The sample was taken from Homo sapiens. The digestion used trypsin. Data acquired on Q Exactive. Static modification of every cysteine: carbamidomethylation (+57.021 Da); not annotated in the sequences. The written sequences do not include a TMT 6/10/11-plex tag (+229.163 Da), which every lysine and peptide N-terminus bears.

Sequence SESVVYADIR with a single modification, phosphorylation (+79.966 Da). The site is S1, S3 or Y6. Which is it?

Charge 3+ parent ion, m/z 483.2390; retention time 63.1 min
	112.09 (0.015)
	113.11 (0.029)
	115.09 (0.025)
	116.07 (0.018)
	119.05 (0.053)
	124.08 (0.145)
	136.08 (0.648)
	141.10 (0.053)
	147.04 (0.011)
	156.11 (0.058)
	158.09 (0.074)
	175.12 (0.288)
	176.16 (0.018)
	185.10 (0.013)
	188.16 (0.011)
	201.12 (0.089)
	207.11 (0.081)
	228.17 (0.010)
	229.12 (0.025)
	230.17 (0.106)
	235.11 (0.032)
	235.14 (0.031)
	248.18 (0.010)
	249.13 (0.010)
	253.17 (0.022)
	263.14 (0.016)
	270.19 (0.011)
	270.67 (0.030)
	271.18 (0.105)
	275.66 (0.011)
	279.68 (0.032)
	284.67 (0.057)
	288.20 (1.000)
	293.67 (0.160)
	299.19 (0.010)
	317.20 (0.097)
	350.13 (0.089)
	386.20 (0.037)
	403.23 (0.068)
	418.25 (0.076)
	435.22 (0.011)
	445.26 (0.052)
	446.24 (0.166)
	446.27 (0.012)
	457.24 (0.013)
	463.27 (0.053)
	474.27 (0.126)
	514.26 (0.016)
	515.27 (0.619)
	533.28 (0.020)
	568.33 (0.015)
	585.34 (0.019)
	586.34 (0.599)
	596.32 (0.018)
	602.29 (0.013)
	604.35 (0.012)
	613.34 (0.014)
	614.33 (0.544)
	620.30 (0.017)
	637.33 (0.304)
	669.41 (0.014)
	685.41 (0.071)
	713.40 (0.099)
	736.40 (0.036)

S3 bears the modification, and the peptide is SES(ph)VVYADIR. With the modification on S3 there is a fit to b1+ at 317.20 and b2+ at 446.24; with it on S1 there is not. S3 fits y5+ at 637.33 and y6+ at 736.40; the alternative, Y6, fails to.

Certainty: very strong
Identified fragments: 112.09 -> immonium R-NH3, 136.08 -> immonium Y, 158.09 -> y1-NH3+, 175.12 -> y1+, 201.12 -> int(DI-CO), 207.11 -> int(YA-CO), 229.12 -> int(DI), 230.17 -> intact tag, 235.11 -> int(YA), 235.14 -> int(VY-CO), 263.14 -> int(VY), 270.19 -> y2-H2O+, 271.18 -> y2-NH3+, 288.20 -> y2+, 317.20 -> b1+, 350.13 -> int(YAD), 386.20 -> y3-NH3+, 403.23 -> y3+, 418.25 -> a2+, 446.24 -> b2+, 457.24 -> y4-NH3+, 474.27 -> y4+, 515.27 -> b3-H3PO4+, 614.33 -> b4-H3PO4+, 620.30 -> y5-NH3+, 637.33 -> y5+, 713.40 -> b5-H3PO4+, 736.40 -> y6+